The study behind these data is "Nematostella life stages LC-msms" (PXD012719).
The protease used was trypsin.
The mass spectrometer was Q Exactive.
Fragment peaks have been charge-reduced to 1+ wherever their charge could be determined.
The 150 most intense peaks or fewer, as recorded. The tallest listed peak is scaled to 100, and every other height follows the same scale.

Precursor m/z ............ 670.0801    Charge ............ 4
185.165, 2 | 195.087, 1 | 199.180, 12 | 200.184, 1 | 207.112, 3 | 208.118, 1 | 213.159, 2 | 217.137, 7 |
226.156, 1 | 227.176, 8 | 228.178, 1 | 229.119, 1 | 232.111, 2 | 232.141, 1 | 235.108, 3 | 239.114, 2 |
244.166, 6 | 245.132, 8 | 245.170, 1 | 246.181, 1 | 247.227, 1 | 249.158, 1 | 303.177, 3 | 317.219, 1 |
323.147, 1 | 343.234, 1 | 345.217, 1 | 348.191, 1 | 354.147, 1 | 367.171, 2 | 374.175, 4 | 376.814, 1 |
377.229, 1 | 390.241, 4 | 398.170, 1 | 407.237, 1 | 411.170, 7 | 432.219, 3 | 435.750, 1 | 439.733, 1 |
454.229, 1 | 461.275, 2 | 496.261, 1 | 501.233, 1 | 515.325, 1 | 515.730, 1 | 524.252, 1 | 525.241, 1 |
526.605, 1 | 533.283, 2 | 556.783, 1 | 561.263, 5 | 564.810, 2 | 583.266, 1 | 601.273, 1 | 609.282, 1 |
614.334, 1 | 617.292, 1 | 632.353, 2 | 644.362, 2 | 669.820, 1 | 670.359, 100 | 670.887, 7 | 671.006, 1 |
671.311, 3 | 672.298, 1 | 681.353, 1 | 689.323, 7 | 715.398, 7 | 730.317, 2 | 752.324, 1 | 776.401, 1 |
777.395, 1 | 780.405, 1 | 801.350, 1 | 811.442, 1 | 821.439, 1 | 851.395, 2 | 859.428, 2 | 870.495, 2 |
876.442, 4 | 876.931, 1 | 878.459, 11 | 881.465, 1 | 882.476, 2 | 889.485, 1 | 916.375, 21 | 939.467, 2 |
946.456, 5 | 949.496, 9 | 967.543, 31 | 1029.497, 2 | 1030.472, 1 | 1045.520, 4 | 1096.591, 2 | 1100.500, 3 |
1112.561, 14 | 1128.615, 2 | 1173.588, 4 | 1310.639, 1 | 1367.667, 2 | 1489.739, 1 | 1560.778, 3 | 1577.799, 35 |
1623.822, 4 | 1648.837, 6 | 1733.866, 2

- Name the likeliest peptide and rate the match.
  THQSFEADLAPLGHQVSGIQEEAGR
Posterior probability: 99%
Alternative assignments: none

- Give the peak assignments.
  - internal GH, 195.087
- internal SF-CO, 207.112
- internal SF-CO iso1, 208.118
- internal DL, 229.119
- y2+, 232.141
- internal SF, 235.108
- b2+, 239.114
- y3+, 303.177
- internal GHQ, 323.147
- b3+, 367.171
- y4+, 432.219
- y15+++, 526.605
- internal PLGHQ, 533.283
- y5+, 561.263
- b5-H2O+, 583.266
- b5+, 601.273
- internal PLGHQV, 632.353
- y6-NH3+, 672.298
- y6+, 689.323
- b6+, 730.317
- y15-H2O++, 780.405
- b7+, 801.350
- y8+, 859.428
- y17++, 881.465
- b8+, 916.375
- y9+, 946.456
- y10+, 1045.520
- b10+, 1100.500
- y21++, 1112.561
- y11+, 1173.588
- b12+, 1310.639
- b13+, 1367.667
- y15-NH3+, 1560.778
- y15+, 1577.799
- y16+, 1648.837

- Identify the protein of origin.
  Spectrin beta chain (NEMVEDRAFT_v1g165235, A7S1C0), residues 1825 to 1849.

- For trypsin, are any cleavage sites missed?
  The peptide contains none.